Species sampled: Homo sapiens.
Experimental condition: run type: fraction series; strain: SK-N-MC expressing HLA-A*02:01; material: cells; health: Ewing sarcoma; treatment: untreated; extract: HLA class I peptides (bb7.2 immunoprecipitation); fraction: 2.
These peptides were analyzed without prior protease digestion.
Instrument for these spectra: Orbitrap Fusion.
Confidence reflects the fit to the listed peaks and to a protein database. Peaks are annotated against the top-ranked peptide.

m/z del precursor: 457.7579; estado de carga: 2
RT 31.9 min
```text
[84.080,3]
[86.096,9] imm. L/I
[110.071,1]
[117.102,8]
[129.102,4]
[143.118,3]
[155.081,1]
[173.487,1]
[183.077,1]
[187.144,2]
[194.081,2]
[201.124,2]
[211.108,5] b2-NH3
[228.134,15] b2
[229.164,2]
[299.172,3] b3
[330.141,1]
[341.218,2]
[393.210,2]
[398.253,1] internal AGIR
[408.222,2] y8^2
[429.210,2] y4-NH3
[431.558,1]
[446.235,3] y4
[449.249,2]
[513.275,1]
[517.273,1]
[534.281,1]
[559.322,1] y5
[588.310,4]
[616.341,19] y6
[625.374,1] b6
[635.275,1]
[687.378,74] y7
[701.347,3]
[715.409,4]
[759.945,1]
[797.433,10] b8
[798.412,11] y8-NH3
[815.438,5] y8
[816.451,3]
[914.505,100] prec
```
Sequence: VQAGIRDGV
Est. probability: 99%
Other contenders: none
Theoretical neutral mass: 913.4981 Da; Mass error: +3.4 ppm; Share of listed intensity explained: 82%; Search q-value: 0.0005; Source protein: Fatty acid synthase (FASN, P49327); Location: 1814-1822; Taxon: Homo sapiens; Stretches of unproven order: D7-G8